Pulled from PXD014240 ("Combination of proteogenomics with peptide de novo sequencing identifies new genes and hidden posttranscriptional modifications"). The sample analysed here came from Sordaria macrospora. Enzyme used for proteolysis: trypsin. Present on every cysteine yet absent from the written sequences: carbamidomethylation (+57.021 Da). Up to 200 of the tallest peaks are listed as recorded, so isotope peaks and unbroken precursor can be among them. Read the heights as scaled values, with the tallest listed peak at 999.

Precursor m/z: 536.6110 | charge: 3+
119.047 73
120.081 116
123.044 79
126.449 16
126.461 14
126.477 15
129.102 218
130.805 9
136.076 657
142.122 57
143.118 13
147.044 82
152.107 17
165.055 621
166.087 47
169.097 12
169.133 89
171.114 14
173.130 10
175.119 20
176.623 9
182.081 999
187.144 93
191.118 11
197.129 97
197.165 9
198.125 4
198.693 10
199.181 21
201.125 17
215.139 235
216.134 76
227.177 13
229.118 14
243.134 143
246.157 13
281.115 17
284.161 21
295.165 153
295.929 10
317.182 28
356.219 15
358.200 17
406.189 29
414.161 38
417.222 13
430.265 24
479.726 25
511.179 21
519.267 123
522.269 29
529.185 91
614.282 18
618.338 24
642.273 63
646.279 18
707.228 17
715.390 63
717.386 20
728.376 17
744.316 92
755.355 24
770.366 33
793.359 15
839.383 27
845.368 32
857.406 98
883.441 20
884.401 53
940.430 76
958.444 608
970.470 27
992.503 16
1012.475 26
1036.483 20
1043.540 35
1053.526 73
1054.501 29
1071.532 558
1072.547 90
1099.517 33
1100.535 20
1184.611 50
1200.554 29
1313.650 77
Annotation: 136.076 Y immonium | 182.081 y1 | 187.144 a2 | 197.129 b2-18 | 198.125 int(SK-18) | 199.181 int(LL-28) | 201.125 int(DL-28) | 215.139 b2 | 216.134 int(SK) | 227.177 int(LL) | 229.118 int(DL) | 243.134 int(LE) | 284.161 b3-18 | 295.165 y2 | 317.182 int(TSK) | 356.219 int(LLE) | 414.161 int(PSND) | 430.265 b4 | 479.726 b9^2+ | 529.185 int(PSNDD) | 642.273 int(PSNDDL) | 940.430 b9-18 | 958.444 b9 | 1043.540 a10 | 1053.526 b10-18 | 1054.501 b10-17 | 1071.532 b10 | 1184.611 b11 | 1313.650 b12
Match: LTSKPSNDDLLEIY
How sure: 99%
Mods: none | Chemical formula: C71H114N16O26 | Cleavages seen: 7 of 13 | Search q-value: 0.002 | Protein match: ACB domain-containing protein (SMACR_01001, A0A8S8ZKQ8) | Position in protein: 15-28 | Taxon: Sordaria macrospora | Termini: one end was not made by the enzyme